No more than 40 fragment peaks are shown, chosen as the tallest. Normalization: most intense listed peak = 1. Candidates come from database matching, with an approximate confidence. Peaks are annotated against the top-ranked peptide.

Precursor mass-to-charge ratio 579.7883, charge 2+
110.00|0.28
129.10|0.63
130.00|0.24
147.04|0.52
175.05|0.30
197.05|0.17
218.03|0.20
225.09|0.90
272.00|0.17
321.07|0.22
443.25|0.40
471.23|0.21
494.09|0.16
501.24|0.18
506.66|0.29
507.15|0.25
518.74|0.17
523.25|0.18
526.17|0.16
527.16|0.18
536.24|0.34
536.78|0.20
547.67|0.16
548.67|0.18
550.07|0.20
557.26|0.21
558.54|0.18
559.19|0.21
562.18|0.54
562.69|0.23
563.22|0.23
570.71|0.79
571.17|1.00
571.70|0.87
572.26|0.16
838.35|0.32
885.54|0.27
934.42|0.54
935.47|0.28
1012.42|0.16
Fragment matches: 147.04 (y1), 218.03 (y2), 321.07 (y3), 563.22 (y5), 934.42 (y8), 536.24 (y9 2+), 225.09 (b2), 838.35 (b7), 471.23 (b8 2+), 1012.42 (b9), 506.66 (b9 2+), 129.10 (y1-H2O), 197.05 (a2), 570.71 (precursor-H2O 2+), 571.70 (precursor-NH3 2+), 110.00 (Imm-H), 935.47 (y8 isotope)
Proposed peptides:
1. SHTNRLECAK: 99%
Mods: none | Chemical formula: C46H79N17O16S | Monoisotopic mass: 1157.5611 Da | Error: +0.8 ppm | Share of listed intensity explained: 54% | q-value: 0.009 | Organism: Homo sapiens | Measured neutral mass: 1157.562 Da | Stretches of unproven order: T3-R5, L6-E7

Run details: Organism: Homo sapiens. Conditions of this sample: material: cervical cytology cells (ThinPrep liquid-based sample); method: Orbitrap Fusion Lumos, DDA. Protease used: trypsin. MS2 resolution: low (0.5 m/z tolerance).